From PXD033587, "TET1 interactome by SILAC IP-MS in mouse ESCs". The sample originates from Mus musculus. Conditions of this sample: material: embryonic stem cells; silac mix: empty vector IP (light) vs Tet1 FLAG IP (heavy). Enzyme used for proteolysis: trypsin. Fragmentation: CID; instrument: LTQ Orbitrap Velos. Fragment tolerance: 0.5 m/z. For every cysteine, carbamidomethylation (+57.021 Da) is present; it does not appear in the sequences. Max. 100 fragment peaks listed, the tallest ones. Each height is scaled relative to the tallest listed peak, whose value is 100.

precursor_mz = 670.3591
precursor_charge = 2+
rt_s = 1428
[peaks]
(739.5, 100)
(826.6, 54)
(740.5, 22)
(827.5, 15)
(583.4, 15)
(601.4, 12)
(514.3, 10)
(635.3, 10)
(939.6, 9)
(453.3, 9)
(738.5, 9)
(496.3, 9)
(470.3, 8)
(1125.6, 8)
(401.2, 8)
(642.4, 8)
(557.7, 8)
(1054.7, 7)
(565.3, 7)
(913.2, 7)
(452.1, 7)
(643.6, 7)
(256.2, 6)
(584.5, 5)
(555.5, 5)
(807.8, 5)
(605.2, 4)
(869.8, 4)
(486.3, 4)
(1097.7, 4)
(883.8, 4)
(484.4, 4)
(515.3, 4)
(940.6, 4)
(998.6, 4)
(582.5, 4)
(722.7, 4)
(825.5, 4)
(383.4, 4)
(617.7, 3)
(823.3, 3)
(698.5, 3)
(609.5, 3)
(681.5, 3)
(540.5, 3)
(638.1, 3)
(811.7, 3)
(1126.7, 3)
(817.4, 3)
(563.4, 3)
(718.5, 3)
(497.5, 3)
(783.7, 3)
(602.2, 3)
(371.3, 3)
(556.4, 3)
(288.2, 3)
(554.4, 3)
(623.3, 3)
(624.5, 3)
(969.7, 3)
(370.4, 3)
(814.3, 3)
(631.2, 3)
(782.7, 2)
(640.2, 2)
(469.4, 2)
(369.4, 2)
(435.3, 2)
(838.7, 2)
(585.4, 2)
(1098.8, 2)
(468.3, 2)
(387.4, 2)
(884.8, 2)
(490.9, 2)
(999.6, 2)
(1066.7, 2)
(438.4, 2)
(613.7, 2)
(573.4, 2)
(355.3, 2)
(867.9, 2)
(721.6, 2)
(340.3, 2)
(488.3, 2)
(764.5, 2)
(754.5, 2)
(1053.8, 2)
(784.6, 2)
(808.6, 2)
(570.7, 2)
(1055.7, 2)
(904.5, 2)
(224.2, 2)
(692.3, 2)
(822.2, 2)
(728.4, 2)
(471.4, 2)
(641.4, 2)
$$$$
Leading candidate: LTADLSPGTIDAR[Label:13C(6)15N(4)]
Certainty: confident, 99%
Modifications: a heavy SILAC label on R13
Formula: C50[13C]6H96N12[15N]4O21
Monoisotopic mass: 1338.7019 Da
Mass error: +1.3 ppm
Cleavages seen: 9 of 12
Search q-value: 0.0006
Protein: LINE-1 type transposase domain-containing protein 1 (L1td1, Q587J6)
Neutral mass: 1338.704 Da
Order not fixed by the main ion series: L1-T2, G8-T9, A12-R13
Annotation:
  256.2 y2+
  371.3 y3+
  383.4 b4-H2O+
  401.2 b4+
  470.3 y9++
  484.4 y4+
  486.3 a5+
  496.3 b5-H2O+
  497.5 b5-H2O+ iso1
  514.3 b5+
  515.3 b5+ iso1
  583.4 b6-H2O+
  584.5 b6-H2O+ iso1
  601.4 b6+
  602.2 b6+ iso1
  642.4 y6+
  698.5 b7+
  739.5 y7+
  740.5 y7+ iso1
  826.6 y8+
  827.5 y8+ iso1
  939.6 y9+
  940.6 y9+ iso1
  1054.7 y10+
  1055.7 y10+ iso1
  1066.7 b11-H2O+
  1125.6 y11+
  1126.7 y11+ iso1